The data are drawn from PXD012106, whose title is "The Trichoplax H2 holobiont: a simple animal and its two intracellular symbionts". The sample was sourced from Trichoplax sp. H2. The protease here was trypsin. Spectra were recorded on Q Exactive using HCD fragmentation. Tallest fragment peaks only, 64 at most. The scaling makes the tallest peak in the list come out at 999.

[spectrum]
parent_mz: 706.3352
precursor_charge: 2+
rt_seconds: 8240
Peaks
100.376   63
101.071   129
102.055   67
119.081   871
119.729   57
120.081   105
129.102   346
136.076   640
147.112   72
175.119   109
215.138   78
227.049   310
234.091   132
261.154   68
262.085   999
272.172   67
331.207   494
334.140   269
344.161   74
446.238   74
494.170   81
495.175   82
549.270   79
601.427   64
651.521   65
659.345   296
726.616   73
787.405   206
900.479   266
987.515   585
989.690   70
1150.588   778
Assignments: y1 +R at 175.12; y3 +GV at 331.21; y4 +D at 446.24; y6 +NV at 659.35; y7 +Q at 787.41; y8 +L at 900.48; y9 +S at 987.52; y10 +Y at 1150.59; b2 +TC(cam) at 262.09; b4-H2O at 494.17; a2 at 234.09; immonium Q at 101.07; immonium Y at 136.08
Call: TC(cam)YSLQNVDGVR (confidence 0.99)
Molecular formula: C58H94N18O21S | Theoretical neutral mass: 1410.6562 Da | Bonds covered: 8 of 11 | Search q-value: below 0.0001 | From protein: Clu domain-containing protein (TRIADDRAFT_28748, B3S4I9)